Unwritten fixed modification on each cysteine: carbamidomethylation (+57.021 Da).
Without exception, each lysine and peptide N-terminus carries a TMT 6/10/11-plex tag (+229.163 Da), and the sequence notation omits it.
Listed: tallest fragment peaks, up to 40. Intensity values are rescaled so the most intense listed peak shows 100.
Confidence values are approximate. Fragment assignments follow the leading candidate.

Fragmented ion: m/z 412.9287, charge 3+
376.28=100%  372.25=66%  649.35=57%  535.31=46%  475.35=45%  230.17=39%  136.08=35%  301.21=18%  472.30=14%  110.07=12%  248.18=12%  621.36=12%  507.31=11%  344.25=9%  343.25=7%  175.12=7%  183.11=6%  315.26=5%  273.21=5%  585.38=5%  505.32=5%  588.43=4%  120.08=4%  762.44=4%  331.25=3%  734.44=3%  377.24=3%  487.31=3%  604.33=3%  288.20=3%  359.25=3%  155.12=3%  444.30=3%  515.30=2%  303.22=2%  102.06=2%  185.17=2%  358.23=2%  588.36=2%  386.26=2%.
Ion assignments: 376.28 y_1; 475.35 y_2; 588.43 y_3; 301.21 b_1; 372.25 b_2; 535.31 b_3; 649.35 b_4; 762.44 b_5; 359.25 y_1-NH3; 273.21 a_1; 344.25 a_2; 507.31 a_3; 621.36 a_4; 734.44 a_5; 136.08 Imm-Y; 230.17 whole tag
Best candidate: AAYNLVK
Confidence: confident, 99%
Modified residues: only the fixed ones; Chemical formula: C52[13C]8H99N11[15N]2O14; Calculated mass: 1235.7644 Da; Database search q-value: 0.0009; From protein: ATP-dependent 6-phosphofructokinase, muscle type (PFKM, P08237); Protein positions: 101-107

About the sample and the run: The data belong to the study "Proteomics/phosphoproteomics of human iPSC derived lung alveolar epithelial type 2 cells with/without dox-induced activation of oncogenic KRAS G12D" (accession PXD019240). The sample comes from Homo sapiens. Digestion: trypsin. Spectra from Q Exactive HF-X. The software merged each recognised isotope cluster into one peak at charge 1.